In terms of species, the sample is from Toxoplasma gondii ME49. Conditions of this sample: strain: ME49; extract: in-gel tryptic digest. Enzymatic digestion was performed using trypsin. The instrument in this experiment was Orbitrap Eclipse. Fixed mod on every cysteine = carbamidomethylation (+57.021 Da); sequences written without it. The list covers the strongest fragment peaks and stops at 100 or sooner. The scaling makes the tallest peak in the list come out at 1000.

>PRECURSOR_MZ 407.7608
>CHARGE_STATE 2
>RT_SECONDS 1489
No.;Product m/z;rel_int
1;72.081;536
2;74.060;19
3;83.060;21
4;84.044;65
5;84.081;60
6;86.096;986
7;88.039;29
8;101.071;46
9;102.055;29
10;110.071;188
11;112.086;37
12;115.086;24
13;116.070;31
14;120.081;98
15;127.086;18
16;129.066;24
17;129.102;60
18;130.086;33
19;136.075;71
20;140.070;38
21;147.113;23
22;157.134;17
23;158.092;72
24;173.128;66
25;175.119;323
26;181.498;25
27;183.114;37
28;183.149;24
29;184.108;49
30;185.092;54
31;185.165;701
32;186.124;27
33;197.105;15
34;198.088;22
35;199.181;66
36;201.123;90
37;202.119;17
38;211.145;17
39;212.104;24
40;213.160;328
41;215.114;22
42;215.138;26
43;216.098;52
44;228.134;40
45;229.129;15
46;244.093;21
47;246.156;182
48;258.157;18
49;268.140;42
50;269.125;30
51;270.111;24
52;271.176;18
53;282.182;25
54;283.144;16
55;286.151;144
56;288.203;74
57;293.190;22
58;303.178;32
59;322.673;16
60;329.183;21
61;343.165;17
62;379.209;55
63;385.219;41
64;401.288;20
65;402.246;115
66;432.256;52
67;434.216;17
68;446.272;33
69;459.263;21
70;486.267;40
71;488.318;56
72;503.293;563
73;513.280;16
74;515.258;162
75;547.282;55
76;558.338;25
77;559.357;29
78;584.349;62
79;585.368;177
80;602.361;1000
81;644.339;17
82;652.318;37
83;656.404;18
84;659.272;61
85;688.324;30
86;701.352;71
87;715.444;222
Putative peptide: VLVTVQR
Match probability: 0.99
Monoisotopic mass: 813.5072 Da
Precursor error: -0.2 ppm
Intensity explained: 68%
Backbone bonds with an ion: 6 of 6
Protein: mannosyl-oligosaccharide glucosidase (TGME49_242020, S8GPY2)
Species: Toxoplasma gondii
Residues the ladder does not order: none
Peaks accounted for: [(175.119, "y1"), (303.178, "y2"), (402.246, "y3"), (503.293, "y4"), (602.361, "y5"), (715.444, "y6"), (213.160, "b2"), (158.092, "y1-NH3"), (286.151, "y2-NH3"), (385.219, "y3-NH3"), (486.267, "y4-NH3"), (584.349, "y5-H2O"), (185.165, "a2"), (173.128, "int. VT-CO"), (183.114, "int. VT-H2O"), (201.123, "int. VT"), (228.134, "int. VQ"), (329.183, "int. TVQ"), (72.081, "V immonium"), (74.060, "T immonium"), (84.044, "Q-NH3 immonium"), (86.096, "L/I immonium"), (101.071, "Q immonium"), (112.086, "R-NH3 immonium")]